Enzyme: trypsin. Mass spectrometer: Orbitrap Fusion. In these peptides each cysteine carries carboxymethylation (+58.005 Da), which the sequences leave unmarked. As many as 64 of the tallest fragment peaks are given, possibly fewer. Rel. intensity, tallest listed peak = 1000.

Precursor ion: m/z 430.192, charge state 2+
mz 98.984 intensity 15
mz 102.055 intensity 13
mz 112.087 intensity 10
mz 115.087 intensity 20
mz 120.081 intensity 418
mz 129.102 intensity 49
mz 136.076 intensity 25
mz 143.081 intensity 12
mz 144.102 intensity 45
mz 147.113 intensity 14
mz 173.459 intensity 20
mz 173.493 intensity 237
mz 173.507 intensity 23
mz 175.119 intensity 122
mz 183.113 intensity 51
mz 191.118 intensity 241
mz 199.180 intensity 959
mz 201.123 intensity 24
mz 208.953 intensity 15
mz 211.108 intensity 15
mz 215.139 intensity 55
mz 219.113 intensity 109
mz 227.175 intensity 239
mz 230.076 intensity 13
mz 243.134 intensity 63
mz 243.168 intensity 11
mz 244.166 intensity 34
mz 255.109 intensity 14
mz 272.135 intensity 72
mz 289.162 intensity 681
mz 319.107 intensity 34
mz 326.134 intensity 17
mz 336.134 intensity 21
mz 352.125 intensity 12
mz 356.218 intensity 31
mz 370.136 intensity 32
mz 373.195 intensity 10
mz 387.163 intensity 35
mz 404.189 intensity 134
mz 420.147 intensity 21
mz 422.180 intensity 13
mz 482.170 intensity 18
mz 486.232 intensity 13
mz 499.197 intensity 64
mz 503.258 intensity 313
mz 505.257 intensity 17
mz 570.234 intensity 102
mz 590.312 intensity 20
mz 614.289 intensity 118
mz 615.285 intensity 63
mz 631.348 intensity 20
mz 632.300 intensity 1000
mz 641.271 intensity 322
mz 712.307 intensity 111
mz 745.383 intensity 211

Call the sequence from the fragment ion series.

The 2+ precursor at m/z 430.192 corresponds to a neutral mass of 858.369 Da.

The y series goes from the C-terminus, and its starting value is water plus a proton (19.018):
y1 175.119: +156.101 = R
y2 336.134: +161.015 = C(+58.01)
y3 499.197: +163.063 = Y
y4 570.234: +71.037 = A
y5 641.271: +71.037 = A
y6 712.307: +71.036 = A
From the final y ion to the whole peptide (MH+): 147.07 = F

Matched to FAAAYCR, 858.369 Da calc.

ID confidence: 99%
Annotation: 112.087 -> immonium R-NH3, 120.081 -> immonium F, 136.076 -> immonium Y, 175.119 -> y1, 191.118 -> a2, 219.113 -> b2, 319.107 -> y2-NH3, 336.134 -> y2, 482.170 -> y3-NH3, 499.197 -> y3, 570.234 -> y4, 641.271 -> y5, 712.307 -> y6
Probable co-eluting peptide: LLEVDNR (2+), giving 227.175 -> b2, 289.162 -> y2, 356.218 -> b3, 404.189 -> y3, 503.258 -> y4, 632.300 -> y5, 745.383 -> y6